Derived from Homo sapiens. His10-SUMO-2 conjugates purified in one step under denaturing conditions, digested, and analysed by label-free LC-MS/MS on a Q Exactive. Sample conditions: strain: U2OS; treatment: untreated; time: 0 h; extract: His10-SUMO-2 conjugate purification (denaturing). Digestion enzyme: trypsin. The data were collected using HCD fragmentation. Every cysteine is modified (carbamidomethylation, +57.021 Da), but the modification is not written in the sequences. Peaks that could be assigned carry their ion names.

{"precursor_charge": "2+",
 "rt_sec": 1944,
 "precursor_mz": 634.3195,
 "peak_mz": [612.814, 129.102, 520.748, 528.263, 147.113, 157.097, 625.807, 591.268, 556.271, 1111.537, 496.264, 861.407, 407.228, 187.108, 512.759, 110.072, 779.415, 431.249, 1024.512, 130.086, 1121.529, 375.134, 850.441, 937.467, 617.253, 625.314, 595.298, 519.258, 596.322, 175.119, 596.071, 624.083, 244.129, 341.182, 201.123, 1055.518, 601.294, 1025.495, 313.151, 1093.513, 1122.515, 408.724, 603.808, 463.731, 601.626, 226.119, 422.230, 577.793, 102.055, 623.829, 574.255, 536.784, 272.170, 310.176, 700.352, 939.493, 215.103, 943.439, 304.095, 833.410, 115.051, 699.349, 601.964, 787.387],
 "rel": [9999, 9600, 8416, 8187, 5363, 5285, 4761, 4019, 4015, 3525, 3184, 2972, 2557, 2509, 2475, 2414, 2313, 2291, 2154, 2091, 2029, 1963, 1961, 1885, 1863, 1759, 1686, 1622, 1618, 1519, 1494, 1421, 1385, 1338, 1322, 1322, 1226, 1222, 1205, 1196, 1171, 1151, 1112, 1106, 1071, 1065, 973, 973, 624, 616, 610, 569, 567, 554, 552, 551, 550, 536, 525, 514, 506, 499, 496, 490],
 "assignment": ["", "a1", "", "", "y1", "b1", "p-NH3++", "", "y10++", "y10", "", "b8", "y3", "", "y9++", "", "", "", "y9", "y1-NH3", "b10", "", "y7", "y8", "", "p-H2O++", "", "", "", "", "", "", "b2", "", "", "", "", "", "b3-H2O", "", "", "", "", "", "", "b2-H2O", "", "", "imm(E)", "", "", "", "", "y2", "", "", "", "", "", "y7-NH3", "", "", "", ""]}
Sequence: (carb)-LSSSASREPYK (confident)
Elemental formula: C53H86N16O20; Monoisotopic mass: 1266.6204 Da; Precursor error: +3.2 ppm; Protein: YTH domain-containing protein 1 (YTHDC1, Q96MU7); Position in protein: 117-127; Organism: Homo sapiens; Observed mass: 1266.624 Da; Order taken from the database: A5-E8